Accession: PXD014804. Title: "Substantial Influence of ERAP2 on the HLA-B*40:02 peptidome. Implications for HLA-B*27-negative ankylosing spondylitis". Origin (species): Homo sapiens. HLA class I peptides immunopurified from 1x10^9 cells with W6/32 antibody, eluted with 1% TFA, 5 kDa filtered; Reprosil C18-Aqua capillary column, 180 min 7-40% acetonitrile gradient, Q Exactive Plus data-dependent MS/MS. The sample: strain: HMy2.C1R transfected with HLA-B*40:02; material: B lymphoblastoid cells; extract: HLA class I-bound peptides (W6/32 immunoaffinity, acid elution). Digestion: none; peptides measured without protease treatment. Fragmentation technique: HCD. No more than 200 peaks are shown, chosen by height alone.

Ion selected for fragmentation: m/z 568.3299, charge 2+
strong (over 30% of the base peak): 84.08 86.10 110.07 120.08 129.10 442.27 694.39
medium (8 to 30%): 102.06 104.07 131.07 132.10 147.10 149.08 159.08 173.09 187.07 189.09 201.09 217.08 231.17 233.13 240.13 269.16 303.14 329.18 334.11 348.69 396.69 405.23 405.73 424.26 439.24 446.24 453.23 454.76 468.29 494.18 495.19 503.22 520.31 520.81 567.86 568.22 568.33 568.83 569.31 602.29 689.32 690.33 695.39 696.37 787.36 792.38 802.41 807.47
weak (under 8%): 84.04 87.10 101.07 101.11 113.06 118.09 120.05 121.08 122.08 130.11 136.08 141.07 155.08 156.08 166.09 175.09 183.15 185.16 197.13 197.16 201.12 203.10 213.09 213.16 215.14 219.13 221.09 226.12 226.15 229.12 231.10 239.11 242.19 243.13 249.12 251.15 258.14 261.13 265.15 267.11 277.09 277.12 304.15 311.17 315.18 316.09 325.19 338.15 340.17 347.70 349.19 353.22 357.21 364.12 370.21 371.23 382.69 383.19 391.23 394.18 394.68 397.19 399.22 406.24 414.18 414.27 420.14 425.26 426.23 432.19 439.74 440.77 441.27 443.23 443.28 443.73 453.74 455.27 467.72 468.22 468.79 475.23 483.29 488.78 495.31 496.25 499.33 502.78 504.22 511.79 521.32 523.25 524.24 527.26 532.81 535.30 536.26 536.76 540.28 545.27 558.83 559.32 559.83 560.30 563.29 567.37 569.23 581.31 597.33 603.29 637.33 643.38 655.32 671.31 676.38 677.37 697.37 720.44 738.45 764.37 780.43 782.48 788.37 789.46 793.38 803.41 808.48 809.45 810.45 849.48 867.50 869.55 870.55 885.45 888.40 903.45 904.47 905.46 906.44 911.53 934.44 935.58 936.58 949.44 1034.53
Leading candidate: AEKLPNLTHL
Certainty: 0.99
Molecular formula: C51H86N14O15; Theoretical neutral mass: 1134.6397 Da; Mass error: +4.9 ppm; Intensity explained: 35%; Bonds covered: 9 of 9; Residues whose order the peaks leave open: none
Peak labels: 84.04 (immonium E-H2O), 84.08 (immonium K-NH3), 86.10 (immonium L/I), 87.10 (immonium L/I 13C), 101.11 (immonium K), 102.06 (immonium E), 110.07 (immonium H), 132.10 (y1), 173.09 (a2), 201.09 (b2), 251.15 (y2-H2O), 269.16 (y2), 311.17 (b3-H2O), 325.19 (internal LPN), 329.18 (b3), 347.70 (y6 2+), 353.22 (internal EKL-H2O), 370.21 (y3), 371.23 (internal EKL), 414.27 (a4), 424.26 (b4-H2O), 425.26 (b4-H2O 13C), 426.23 (internal PNLT), 442.27 (b4), 468.29 (y8 2+), 468.79 (y8 2+ 13C), 483.29 (y4), 502.78 (b9 2+), 532.81 (y9 2+), 559.32 (parent-H2O 2+), 563.29 (internal PNLTH), 568.33 (parent 2+), 568.83 (parent 2+ 13C), 597.33 (y5), 676.38 (y6-H2O), 694.39 (y6), 695.39 (y6 13C), 789.46 (y7-H2O), 807.47 (y7), 808.48 (y7 13C), 849.48 (b8-H2O), 867.50 (b8)
Probable co-eluting peptide: GEM[Oxidation]LSVAEHF [z=2] - 166.09 (y1), 187.07 (b2), 303.14 (y2), 334.11 (b3), 432.19 (y3), 602.29 (y5), 689.32 (y6), 802.41 (y7), 949.44 (y8)